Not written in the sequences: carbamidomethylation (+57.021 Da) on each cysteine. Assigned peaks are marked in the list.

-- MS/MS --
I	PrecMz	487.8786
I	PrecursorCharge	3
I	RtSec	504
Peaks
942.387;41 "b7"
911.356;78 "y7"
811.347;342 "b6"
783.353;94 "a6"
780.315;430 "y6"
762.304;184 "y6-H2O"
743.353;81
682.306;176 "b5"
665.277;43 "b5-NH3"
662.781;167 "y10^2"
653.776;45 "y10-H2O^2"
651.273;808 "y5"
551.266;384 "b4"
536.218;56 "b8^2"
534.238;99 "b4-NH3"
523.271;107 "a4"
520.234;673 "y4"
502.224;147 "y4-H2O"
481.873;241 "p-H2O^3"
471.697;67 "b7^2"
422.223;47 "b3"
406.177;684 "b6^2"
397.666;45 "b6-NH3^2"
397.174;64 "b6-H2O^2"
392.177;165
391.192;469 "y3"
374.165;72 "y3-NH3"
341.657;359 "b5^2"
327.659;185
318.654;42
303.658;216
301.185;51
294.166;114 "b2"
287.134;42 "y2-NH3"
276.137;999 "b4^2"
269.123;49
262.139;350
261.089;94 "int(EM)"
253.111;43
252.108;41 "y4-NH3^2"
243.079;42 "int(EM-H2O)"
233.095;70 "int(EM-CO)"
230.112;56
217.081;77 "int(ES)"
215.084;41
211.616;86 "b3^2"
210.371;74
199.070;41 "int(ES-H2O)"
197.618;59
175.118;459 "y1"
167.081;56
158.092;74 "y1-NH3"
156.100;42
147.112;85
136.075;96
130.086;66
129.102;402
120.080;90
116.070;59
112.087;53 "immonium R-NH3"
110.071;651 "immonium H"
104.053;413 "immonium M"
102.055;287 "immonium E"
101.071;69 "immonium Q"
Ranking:
1) HRQEMEMESER - confident
Molecular formula: C56H92N20O22S2
Cleavages seen: 9 of 10
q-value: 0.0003
Protein: Rootletin-like isoform X1 (LOC116290534, A0A6P8HCS5)
Residues: 2008-2018
Order not shown by the fragments: S9-E10

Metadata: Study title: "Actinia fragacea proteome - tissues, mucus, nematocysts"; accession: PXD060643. Sample origin: Actinia fragacea. Conditions of this sample: extract: SDT buffer protein extract, trypsin digest. Proteins were cut into peptides with trypsin. Instrument of acquisition: Q Exactive HF.